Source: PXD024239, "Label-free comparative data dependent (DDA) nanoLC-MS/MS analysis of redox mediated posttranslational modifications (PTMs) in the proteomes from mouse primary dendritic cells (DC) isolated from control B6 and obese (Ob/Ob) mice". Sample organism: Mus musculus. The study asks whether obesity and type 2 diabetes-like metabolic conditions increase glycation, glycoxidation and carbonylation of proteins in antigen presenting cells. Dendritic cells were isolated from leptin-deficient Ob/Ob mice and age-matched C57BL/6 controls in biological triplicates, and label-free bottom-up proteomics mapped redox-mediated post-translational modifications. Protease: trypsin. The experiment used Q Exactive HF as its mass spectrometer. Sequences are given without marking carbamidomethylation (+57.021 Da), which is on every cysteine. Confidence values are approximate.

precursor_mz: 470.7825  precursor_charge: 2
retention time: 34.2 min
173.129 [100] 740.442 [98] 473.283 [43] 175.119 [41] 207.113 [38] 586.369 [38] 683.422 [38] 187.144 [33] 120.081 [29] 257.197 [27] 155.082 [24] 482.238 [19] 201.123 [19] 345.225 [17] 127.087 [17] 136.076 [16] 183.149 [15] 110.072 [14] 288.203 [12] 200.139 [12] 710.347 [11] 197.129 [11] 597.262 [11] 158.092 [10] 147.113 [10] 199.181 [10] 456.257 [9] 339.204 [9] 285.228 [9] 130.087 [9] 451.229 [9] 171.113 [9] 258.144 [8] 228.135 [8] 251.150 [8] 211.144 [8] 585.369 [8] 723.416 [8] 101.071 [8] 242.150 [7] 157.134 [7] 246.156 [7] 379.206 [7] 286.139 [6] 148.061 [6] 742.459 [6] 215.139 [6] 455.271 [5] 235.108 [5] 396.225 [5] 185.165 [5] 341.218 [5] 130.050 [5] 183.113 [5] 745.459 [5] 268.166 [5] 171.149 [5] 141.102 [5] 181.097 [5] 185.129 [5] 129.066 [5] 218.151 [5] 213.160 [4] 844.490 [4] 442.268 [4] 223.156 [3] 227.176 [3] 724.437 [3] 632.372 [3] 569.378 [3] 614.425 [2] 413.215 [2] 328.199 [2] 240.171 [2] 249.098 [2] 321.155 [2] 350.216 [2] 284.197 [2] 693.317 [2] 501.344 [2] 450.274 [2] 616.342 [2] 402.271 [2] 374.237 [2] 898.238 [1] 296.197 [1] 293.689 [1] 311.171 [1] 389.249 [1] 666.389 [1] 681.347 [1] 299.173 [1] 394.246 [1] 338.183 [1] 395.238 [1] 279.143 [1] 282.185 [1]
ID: SLGPLQVAR (confidence 99%)
Modified residues: none
Mass error: +0.3 ppm
Share of listed intensity explained: 58%
Bonds covered: 7 of 8
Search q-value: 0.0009
Residues the ladder does not order: S1-L2
Marked peaks: a2 (173.129); y7 (740.442); y4 (473.283); y1 (175.119); y5 (586.369); y6 (683.422); GP internal (155.082); b2 (201.123); y3 (345.225); GP-CO internal (127.087); PL-CO internal (183.149); QV-CO internal (200.139); y1-NH3 (158.092); y4-NH3 (456.257); PLQ internal (339.204); LG internal (171.113); b3 (258.144); QV internal (228.135); PL internal (211.144); y7-NH3 (723.416); imm(Q) (101.071); LQ internal (242.150); y2 (246.156); y4-H2O (455.271); GPLQ internal (396.225); LQV internal (341.218); b2-H2O (183.113); LGP internal (268.166); y3-NH3 (328.199); b5-H2O (450.274); y5(2+) (293.689); y6-NH3 (666.389); QVA internal (299.173)